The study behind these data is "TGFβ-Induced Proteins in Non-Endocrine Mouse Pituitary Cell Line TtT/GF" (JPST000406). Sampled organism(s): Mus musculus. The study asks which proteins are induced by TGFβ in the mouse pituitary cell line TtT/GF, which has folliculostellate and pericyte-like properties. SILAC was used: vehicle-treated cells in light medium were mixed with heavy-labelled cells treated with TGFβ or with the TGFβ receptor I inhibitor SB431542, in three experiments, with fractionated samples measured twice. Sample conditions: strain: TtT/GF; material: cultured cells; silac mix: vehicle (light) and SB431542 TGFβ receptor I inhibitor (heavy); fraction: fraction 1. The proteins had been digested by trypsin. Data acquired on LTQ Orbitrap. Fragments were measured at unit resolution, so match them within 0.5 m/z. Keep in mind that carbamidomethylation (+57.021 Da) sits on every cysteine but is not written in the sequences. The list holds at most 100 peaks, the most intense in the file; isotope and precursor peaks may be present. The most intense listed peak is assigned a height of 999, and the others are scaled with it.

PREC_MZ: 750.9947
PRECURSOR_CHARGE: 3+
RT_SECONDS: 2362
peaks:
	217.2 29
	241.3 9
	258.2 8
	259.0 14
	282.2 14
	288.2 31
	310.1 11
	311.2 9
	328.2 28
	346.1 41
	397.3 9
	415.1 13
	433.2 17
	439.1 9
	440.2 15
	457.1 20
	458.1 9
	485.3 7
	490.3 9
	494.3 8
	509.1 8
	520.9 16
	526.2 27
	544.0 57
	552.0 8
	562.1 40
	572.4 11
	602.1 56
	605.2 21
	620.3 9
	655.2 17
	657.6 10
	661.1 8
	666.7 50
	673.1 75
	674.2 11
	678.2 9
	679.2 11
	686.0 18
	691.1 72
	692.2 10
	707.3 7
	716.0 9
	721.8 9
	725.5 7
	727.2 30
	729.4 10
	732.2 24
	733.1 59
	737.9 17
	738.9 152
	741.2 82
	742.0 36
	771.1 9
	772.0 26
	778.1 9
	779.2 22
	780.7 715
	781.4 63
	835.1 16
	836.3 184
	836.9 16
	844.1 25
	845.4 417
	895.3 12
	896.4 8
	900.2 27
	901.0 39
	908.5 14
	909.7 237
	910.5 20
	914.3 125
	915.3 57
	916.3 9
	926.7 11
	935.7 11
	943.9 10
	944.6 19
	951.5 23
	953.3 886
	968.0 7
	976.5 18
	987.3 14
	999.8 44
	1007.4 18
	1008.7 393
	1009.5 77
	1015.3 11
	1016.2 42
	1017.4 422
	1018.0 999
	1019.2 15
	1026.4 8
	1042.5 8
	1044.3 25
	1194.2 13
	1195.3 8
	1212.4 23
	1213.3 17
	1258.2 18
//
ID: SEESEEPMETDQNAK[Label:13C(6)]EEEK[Label:13C(6)]
Match confidence: confident, 99%
Chemical formula: C76[13C]12H139N23O43S; Theoretical neutral mass: 2249.9520 Da; Intensity explained: 58%; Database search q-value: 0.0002; Protein: Heat shock 70 kDa protein 4 (Hspa4, Q61316); Position in protein: 503-521; Organism: Mus musculus
Fragment ions: 666.7 = y11^2; 732.2 = y12^2; 780.7 = y13^2; 845.4 = y14^2; 909.7 = y15^2; 953.3 = y16^2; 1018.0 = y17^2; 346.1 = b3; 562.1 = b5; 691.1 = b6; 836.3 = y14-H2O^2; 328.2 = b3-H2O; 544.0 = b5-H2O; 692.2 = b6+i